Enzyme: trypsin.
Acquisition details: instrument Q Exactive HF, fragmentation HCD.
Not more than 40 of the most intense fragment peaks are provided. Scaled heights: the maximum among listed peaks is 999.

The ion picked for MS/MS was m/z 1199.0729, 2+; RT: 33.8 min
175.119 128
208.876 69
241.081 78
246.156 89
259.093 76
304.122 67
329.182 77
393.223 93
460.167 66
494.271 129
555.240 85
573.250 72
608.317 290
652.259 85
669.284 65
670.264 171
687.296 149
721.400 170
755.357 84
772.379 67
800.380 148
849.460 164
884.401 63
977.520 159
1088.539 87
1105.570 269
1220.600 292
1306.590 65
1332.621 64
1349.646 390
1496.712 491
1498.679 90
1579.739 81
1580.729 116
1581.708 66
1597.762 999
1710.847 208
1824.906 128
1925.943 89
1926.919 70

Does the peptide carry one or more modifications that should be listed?
No, none to report.

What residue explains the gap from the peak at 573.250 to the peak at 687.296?
The distance between the peaks is 114.046, which fits the residue mass of asparagine (N), 114.043.

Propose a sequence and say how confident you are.
  IGGEDTNITFEDQQQINTFAR, near certain

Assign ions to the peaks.
175.12 = y1, 246.16 = y2, 329.18 = int TNI, 393.22 = y3, 460.17 = int EDTN, 494.27 = y4, 555.24 = b6-H2O, 573.25 = b6, 608.32 = y5, 669.28 = b7-H2O, 670.26 = b7-NH3, 687.30 = b7, 721.40 = y6, 772.38 = a8, 800.38 = b8, 849.46 = y7, 884.40 = b9-NH3, 977.52 = y8, 1088.54 = y9-NH3, 1105.57 = y9, 1220.60 = y10, 1332.62 = y11-NH3, 1349.65 = y11, 1496.71 = y12, 1579.74 = y13-H2O, 1580.73 = y13-NH3, 1597.76 = y13, 1710.85 = y14, 1824.91 = y15, 1925.94 = y16

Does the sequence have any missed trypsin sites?
The peptide contains none.

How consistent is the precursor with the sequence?
The error is +2.8 ppm, given a calculated m/z of 1199.0695.